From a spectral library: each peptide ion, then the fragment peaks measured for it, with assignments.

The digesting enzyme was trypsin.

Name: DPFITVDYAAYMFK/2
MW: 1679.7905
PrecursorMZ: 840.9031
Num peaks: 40
120.081 100 imm F
129.099 21
136.076 24 imm Y
147.110 15
181.149 10
183.143 11
185.103 25
213.092 35
217.127 11
245.130 10 internal PF
268.165 12
284.172 12
294.180 15 y2
360.156 68 b3
425.223 11 y3
458.291 15
473.239 10 b4
514.266 10
556.279 12 b5-18
588.283 20 y4
621.298 11
659.323 17 y5
667.308 19
685.324 29
695.302 16
703.339 10
713.317 34
731.332 26
741.313 17
759.324 17
787.414 11
893.421 14 y7
900.538 10
1008.446 22 y8
1059.528 16
1107.522 20 y9
1189.615 25
1208.568 60 y10
1321.660 15 y11
1679.987 17
Match probability: 99%

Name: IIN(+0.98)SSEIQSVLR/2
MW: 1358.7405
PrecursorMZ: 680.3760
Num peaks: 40
110.071 3
120.080 4
129.100 13
136.075 3
147.112 2
159.095 3
171.134 2
185.149 4
199.179 38 a2
213.160 2 internal VL
227.174 8 b2
229.122 4
286.134 2
288.202 2 y2
342.202 3 b3
349.220 7 y6-18^2
474.304 5 y4
566.294 2
602.364 9 y5
662.325 2
715.445 12 y6
806.369 2
844.489 8 y7
931.520 16 y8
1018.553 18 y9
1103.577 2
1115.564 9 y10-18
1133.578 100 y10
1146.574 2
1148.586 4
1158.573 2
1166.615 2
1176.588 5
1194.593 3
1222.595 4
1246.652 2
1246.659 8 y11
1250.585 7
1268.595 9
1286.615 6
Match probability: 99%

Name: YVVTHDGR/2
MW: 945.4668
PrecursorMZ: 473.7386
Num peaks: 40
110.071 93 imm H
120.080 34
129.099 73
130.080 25
136.075 99 imm Y
147.114 41
157.123 24
166.065 19
171.113 30
173.121 33
175.117 40 y1
185.138 27
187.131 21
195.090 26
199.156 34
201.122 19
232.140 28 y2
235.137 80
244.147 14
263.138 26 b2
285.220 18
347.195 16
358.157 19
483.239 22
563.306 32
585.273 51
585.275 15 y5
676.392 16
684.343 99 y6
701.277 19
731.368 100
777.438 24
783.411 20 y7
816.448 17
816.451 28
834.457 78
868.429 74
878.412 49
961.404 17
965.478 20
Match probability: 99%

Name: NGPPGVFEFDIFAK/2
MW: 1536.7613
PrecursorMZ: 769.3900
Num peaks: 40
120.081 59 imm F
129.098 27
136.076 22
147.110 17
155.081 9 internal GP
159.089 8
171.138 13
185.164 13
199.147 19
201.127 9
210.089 9
213.136 11
217.151 15
224.104 9
229.123 11
244.155 14
252.105 13
269.128 22 b3
353.219 9
365.218 9 y3
376.170 9
466.302 9
592.323 10
695.335 8
740.398 10 y6
751.355 8
792.358 10
819.374 9
869.437 11 y7
889.411 13
909.502 9
918.446 8
927.506 9
1002.495 11
1016.510 33 y8
1035.524 8
1172.605 18 y10
1269.651 58 y11
1269.657 21
1366.704 100 y12
Match probability: 99%

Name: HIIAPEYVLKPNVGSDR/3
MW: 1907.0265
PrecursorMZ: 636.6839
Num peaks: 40
110.071 48 imm H
120.079 18
129.102 100
136.076 19 imm Y
147.110 14
156.135 9
174.158 26
175.115 12
185.148 12
201.122 9
209.106 24
213.143 11
217.132 24
223.153 34 a2
242.183 11
245.129 29
251.150 18 b2
277.088 15
360.187 25
435.262 13
523.272 16
565.319 11
608.361 14
661.369 12 b6
744.363 82 y7
824.434 14 b7
872.459 22 y8
923.501 14 b8
945.487 9
975.507 9
985.543 22 y9
1058.555 14
1062.546 24
1199.617 9
1235.655 12
1247.678 11 y11
1253.658 11
1473.774 34 y13
1544.815 13 y14
1657.877 16 y15
Match probability: 99%